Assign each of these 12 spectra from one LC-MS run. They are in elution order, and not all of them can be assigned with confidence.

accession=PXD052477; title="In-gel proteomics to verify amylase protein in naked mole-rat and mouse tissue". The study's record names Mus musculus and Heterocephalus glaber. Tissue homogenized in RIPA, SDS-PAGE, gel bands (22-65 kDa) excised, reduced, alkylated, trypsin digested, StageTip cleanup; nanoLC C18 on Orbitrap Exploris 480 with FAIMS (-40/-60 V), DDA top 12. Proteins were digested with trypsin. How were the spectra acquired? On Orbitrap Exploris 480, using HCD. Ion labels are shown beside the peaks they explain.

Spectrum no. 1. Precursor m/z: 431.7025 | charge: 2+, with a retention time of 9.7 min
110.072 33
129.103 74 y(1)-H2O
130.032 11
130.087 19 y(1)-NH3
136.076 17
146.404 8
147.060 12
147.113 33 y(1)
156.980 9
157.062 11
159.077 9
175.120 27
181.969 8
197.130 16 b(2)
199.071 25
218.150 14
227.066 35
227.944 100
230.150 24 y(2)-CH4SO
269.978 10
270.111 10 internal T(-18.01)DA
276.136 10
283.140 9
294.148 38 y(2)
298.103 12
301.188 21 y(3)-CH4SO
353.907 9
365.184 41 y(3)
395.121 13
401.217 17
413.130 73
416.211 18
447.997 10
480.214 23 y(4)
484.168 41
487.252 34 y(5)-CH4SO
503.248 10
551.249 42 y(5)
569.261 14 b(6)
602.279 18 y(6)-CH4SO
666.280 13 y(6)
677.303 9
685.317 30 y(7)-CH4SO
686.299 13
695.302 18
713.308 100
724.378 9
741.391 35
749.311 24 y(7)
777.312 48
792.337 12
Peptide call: LT(-18.01)DADAM(+15.99)K
Estimated probability: 90%
Molecular formula: C35H59N9O14S
Precursor mass error: +0.3 ppm
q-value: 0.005
Precursor neutral mass: 861.390 Da
Residues the ladder does not order: none

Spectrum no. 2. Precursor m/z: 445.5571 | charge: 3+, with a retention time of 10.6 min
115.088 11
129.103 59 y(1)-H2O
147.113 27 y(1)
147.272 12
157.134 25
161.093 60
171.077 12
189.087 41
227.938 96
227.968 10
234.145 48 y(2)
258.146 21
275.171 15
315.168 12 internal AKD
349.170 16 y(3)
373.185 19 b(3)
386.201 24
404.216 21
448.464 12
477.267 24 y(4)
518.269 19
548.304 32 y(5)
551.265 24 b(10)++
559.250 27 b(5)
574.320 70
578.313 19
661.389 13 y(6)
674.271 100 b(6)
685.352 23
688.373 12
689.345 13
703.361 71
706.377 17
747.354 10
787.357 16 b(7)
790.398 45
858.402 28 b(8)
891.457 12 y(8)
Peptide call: RDTAN(+0.98)DLAKDSK
Estimated probability: 98%
Molecular formula: C53H91N17O23
Precursor mass error: +1.6 ppm
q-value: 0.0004
Precursor neutral mass: 1333.649 Da
Residues the ladder does not order: R1-T3

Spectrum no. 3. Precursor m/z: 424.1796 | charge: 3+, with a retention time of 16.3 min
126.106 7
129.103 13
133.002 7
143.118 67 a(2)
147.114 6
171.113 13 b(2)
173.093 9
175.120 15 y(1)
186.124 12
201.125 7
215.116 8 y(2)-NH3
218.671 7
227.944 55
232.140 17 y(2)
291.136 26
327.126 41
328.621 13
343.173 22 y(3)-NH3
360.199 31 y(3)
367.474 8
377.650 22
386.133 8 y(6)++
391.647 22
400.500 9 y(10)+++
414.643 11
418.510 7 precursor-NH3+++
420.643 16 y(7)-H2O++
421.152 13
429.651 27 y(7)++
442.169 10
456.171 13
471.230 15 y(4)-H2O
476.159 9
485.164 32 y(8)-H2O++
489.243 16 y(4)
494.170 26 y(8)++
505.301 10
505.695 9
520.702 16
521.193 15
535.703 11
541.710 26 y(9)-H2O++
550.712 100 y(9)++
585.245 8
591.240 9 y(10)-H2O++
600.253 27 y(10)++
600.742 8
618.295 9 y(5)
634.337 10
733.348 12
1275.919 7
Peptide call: AVIESDEEQGR plus a calcium ion in place of two protons (+37.947 Da), site not determined
Estimated probability: 90%
Precursor neutral mass: 1269.517 Da

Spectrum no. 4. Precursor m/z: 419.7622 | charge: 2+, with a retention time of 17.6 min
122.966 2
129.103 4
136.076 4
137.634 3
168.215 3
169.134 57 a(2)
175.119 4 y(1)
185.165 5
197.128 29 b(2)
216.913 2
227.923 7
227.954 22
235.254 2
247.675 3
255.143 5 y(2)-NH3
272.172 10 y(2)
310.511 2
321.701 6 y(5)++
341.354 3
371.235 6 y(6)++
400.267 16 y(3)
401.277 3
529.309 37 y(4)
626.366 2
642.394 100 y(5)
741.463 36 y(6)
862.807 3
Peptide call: PVIEKPR
Estimated probability: 99%
Molecular formula: C38H67N11O10
Precursor mass error: +3.1 ppm
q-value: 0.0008
Precursor neutral mass: 837.510 Da
Residues the ladder does not order: none

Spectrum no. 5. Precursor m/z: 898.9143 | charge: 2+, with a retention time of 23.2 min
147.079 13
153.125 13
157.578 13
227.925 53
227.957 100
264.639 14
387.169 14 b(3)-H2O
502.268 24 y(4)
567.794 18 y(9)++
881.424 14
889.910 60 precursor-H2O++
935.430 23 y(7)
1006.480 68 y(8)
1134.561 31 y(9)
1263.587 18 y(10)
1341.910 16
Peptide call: QFEEEKANW(+3.99)EAQQR
Estimated probability: 40%
Precursor neutral mass: 1795.814 Da

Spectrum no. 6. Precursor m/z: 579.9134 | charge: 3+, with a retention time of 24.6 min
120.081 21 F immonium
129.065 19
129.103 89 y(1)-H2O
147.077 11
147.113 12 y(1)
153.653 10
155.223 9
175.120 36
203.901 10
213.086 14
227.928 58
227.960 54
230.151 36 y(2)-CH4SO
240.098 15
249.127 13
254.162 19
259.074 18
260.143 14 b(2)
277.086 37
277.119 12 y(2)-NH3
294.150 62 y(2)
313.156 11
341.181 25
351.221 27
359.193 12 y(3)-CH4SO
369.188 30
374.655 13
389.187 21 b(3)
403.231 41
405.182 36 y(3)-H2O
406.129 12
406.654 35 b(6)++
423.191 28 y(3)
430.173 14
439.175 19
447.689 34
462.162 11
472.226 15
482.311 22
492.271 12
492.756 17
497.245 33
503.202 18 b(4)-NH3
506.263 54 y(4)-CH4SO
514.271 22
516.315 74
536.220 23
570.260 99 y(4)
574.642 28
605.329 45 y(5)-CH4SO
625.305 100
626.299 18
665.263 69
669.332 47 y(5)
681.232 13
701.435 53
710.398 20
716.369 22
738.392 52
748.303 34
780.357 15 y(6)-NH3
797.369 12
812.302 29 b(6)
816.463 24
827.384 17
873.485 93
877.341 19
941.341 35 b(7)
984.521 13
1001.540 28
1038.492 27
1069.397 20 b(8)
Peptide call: KMEMEM(+31.99)EQVFEM(+15.99)K
Estimated probability: 60%
Other possibilities: KMEM(+31.99)EMEQVFEM(+15.99)K, probability 25%
The site of the modification is ambiguous.
Precursor neutral mass: 1736.718 Da

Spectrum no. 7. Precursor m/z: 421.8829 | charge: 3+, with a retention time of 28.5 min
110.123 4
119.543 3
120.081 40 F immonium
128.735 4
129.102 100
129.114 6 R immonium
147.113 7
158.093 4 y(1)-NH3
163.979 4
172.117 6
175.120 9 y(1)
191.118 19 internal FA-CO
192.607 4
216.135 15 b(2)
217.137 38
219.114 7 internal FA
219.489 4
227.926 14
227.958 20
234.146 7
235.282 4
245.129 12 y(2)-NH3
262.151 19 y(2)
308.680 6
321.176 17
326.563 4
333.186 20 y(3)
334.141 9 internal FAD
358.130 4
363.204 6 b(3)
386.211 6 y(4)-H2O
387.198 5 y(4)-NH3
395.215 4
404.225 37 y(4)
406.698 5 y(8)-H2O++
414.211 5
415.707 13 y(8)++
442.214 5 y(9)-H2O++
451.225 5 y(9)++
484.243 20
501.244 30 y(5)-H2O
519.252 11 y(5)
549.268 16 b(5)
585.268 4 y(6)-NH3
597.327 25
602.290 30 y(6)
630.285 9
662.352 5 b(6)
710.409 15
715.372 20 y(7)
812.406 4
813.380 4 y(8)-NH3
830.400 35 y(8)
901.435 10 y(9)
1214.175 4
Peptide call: SKFADLT(-18.01)DAASR
Estimated probability: 55%
Other possibilities: SKFADLTD(-18.01)AASR, probability 30%
The site of the modification is ambiguous.
Precursor neutral mass: 1262.627 Da

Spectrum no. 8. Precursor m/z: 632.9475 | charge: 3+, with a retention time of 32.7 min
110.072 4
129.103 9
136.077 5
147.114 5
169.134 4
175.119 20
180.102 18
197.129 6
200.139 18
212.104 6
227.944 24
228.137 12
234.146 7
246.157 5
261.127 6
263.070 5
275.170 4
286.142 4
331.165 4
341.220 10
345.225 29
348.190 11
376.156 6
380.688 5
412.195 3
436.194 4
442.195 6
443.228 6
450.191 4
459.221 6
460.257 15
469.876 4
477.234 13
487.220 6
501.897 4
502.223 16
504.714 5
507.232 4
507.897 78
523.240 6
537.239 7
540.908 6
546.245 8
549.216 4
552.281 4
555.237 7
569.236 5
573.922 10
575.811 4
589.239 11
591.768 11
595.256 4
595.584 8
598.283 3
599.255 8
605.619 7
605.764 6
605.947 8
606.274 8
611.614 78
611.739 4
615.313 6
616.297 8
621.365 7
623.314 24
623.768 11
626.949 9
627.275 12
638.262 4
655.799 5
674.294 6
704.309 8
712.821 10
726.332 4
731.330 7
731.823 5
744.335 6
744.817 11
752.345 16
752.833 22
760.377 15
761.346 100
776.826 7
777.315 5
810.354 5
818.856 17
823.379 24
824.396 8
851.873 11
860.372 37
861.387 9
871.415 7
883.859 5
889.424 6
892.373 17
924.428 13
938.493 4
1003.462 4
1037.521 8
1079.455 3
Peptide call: no confident match
Precursor neutral mass: 1895.821 Da

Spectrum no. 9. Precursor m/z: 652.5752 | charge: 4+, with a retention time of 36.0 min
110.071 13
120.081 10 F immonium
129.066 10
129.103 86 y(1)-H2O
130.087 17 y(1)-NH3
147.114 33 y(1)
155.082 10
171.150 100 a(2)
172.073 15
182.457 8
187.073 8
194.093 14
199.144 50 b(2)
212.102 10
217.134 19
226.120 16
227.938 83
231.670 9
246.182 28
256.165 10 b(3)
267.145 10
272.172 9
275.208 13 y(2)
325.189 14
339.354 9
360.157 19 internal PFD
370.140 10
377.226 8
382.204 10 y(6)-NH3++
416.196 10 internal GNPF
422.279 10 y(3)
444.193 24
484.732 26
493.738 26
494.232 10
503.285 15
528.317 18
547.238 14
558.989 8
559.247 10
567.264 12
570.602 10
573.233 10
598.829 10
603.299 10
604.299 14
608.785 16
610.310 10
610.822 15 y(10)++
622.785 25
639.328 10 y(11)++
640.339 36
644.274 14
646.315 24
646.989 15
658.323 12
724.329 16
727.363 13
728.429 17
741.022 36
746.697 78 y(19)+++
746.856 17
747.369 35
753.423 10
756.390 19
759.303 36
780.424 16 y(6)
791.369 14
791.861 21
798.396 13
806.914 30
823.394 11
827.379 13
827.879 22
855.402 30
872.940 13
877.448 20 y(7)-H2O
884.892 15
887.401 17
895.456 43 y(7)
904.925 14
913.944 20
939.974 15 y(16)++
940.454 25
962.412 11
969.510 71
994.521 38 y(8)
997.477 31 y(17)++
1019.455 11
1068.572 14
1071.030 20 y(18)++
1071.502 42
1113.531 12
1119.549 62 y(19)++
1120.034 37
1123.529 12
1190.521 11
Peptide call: VVGNPFDSRTEQGPQ(+0.98)VDETQFKK
Estimated probability: 90%
Molecular formula: C113H175N31O40
Precursor mass error: +4.0 ppm
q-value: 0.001
Precursor neutral mass: 2606.272 Da
Residues the ladder does not order: S8-Q12, P14-Q15, E18-Q20

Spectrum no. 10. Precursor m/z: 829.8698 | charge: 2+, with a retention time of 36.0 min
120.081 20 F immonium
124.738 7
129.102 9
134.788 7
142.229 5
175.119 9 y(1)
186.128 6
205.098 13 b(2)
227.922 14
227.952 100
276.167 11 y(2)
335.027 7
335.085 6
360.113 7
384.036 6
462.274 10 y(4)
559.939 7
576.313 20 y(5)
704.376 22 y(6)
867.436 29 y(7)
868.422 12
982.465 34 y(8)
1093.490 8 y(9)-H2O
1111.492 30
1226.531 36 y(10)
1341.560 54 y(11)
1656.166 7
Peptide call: FGIDDQ(+0.98)DYQNSVTR
Estimated probability: 99%
Molecular formula: C70H103N19O28
Precursor mass error: +1.8 ppm
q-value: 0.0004
Precursor neutral mass: 1657.725 Da
Residues the ladder does not order: F1-G2, D5-Q6, S11-V12

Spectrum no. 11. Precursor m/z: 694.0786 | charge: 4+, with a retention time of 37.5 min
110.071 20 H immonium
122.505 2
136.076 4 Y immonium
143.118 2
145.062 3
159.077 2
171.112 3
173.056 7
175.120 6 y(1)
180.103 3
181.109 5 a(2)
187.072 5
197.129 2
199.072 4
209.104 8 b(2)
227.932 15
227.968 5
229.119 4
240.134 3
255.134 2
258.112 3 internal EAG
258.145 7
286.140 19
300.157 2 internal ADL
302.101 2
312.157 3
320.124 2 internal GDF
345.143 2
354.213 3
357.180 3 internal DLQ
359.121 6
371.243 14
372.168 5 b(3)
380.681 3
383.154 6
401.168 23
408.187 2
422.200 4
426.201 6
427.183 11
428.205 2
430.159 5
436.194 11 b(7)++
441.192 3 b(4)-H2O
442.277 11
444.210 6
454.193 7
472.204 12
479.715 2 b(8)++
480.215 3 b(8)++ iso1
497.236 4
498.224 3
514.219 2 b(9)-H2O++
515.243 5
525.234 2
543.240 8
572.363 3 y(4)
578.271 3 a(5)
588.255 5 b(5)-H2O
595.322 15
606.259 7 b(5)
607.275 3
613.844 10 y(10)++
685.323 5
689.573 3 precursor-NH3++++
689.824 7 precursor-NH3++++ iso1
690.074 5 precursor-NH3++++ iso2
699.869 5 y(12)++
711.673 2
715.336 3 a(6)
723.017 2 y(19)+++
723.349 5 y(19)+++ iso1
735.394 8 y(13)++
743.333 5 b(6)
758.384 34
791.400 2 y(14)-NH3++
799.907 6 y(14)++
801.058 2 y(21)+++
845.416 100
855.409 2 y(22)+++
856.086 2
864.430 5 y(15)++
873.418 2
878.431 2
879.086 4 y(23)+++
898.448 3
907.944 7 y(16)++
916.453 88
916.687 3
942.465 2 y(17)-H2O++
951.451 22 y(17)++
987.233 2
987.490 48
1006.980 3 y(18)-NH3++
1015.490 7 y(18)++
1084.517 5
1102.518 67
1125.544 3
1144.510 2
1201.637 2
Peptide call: HAYSFHQSSEEAGDFLAHADLQRR with an M+1 precursor
Estimated probability: 99%
Molecular formula: C120H174N38O39
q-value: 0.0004
Precursor neutral mass: 2772.285 Da (M+1 peak)
Residues the ladder does not order: S4-F5, G13-D14, F15-D20, L21-R23

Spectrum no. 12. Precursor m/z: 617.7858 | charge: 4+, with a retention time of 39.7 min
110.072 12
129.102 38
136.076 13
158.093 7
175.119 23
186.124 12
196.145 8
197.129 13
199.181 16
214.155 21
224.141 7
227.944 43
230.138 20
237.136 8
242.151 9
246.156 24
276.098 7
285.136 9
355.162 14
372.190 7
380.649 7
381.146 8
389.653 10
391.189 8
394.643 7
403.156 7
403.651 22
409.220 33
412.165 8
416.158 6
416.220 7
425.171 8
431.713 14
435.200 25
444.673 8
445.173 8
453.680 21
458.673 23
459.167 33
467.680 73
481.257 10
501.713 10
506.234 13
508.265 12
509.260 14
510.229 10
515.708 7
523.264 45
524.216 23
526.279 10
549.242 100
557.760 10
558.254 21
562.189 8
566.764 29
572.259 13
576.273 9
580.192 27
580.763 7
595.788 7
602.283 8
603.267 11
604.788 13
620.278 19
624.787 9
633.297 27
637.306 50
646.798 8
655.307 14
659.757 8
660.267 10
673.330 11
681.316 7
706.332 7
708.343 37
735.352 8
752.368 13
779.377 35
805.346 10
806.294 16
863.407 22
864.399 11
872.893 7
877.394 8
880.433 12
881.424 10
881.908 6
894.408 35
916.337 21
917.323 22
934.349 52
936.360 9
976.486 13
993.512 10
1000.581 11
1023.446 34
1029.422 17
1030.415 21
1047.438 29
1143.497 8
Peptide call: unidentified
Precursor neutral mass: 2467.114 Da